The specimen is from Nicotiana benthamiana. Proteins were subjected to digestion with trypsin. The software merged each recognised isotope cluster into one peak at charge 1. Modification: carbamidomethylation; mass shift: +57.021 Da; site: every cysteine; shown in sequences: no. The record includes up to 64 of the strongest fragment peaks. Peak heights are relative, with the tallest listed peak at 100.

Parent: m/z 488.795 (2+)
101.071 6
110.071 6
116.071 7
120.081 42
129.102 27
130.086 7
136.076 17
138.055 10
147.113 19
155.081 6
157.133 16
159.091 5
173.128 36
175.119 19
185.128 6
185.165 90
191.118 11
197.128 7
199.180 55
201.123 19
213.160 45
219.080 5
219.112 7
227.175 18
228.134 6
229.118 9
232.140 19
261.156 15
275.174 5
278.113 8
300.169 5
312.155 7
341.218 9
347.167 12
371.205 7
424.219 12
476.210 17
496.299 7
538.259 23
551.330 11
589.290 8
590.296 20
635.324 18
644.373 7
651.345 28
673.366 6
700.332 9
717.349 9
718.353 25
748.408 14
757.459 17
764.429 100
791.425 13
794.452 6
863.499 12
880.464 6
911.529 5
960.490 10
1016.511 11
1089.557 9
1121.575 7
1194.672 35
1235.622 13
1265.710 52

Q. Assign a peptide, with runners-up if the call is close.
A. IVLLNYNK (confidence 0.99)

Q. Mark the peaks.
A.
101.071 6 unknown
110.071 6 unknown
116.071 7 unknown
120.081 42 unknown
129.102 27 y1-H2O
130.086 7 y1-NH3
136.076 17 Y immonium
138.055 10 unknown
147.113 19 y1
155.081 6 unknown
157.133 16 unknown
159.091 5 unknown
173.128 36 unknown
175.119 19 unknown
185.128 6 unknown
185.165 90 a2
191.118 11 unknown
197.128 7 unknown
199.180 55 unknown
201.123 19 unknown
213.160 45 b2
219.080 5 unknown
219.112 7 unknown
227.175 18 unknown
228.134 6 unknown
229.118 9 unknown
232.140 19 unknown
261.156 15 y2
275.174 5 unknown
278.113 8 unknown
300.169 5 unknown
312.155 7 unknown
341.218 9 internal LLN
347.167 12 unknown
371.205 7 unknown
424.219 12 y3
476.210 17 unknown
496.299 7 unknown
538.259 23 y4
551.330 11 unknown
589.290 8 unknown
590.296 20 unknown
635.324 18 unknown
644.373 7 unknown
651.345 28 y5
673.366 6 unknown
700.332 9 unknown
717.349 9 unknown
718.353 25 unknown
748.408 14 unknown
757.459 17 unknown
764.429 100 y6
791.425 13 unknown
794.452 6 unknown
863.499 12 y7
880.464 6 unknown
911.529 5 unknown
960.490 10 unknown
1016.511 11 unknown
1089.557 9 unknown
1121.575 7 unknown
1194.672 35 unknown
1235.622 13 unknown
1265.710 52 unknown

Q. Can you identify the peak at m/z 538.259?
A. Identity of m/z 538.259: y4 - the last 4 residues (NYNK), charge 1+.

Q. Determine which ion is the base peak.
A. Assignment for m/z 764.429: y6, i.e. the last 6 residues (LLNYNK), charge 1+.

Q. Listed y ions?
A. y1, y2, y3, y4, y5, y6 and y7.